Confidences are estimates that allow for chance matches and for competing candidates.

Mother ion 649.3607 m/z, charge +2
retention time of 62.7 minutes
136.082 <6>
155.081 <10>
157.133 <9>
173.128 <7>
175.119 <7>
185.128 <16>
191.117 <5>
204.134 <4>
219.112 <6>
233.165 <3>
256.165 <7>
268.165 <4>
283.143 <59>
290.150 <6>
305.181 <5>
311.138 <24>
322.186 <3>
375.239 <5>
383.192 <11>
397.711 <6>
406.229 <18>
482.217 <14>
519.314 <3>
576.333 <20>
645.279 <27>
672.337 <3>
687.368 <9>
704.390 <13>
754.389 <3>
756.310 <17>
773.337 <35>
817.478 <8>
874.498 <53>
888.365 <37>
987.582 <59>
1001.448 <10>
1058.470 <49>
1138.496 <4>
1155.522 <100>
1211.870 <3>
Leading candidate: YFLGLQGITTGK, probability 99%
Molecular formula: C61H96N14O17
Bonds covered: 9 of 11
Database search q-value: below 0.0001
From protein: small monomeric GTPase (G4V709)
Position in protein: 149-160
Species: Schistosoma mansoni
Measured neutral mass: 1296.707 Da
Order taken from the database: Y1-F2, G11-K12
Peak annotations:
- y2, 204.13
- a2, 283.14
- y3, 305.18
- b2, 311.14
- y4, 406.23
- y5, 519.31
- y6, 576.33
- y7-NH3, 687.37
- y7, 704.39
- y8, 817.48
- y9, 874.50
- y10, 987.58
Further peaks fit a co-eluting peptide: LAAFANTTPGLDQYC[+57.0215]FR (3+, m/z 648.98): y1 175.12, b2 185.13, b3 256.17, y2 322.19, y3 482.22, y4 645.28, y5 773.34, y6 888.37, y7 1001.45, y8 1058.47, y9 1155.52

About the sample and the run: In terms of species, the sample is from Schistosoma mansoni. Sample conditions: material: esophageal fragment of adult worm; time: adult, 45 days after mouse infection. Proteolysis was carried out with trypsin. Tandem mass spectra were obtained on Q Exactive HF.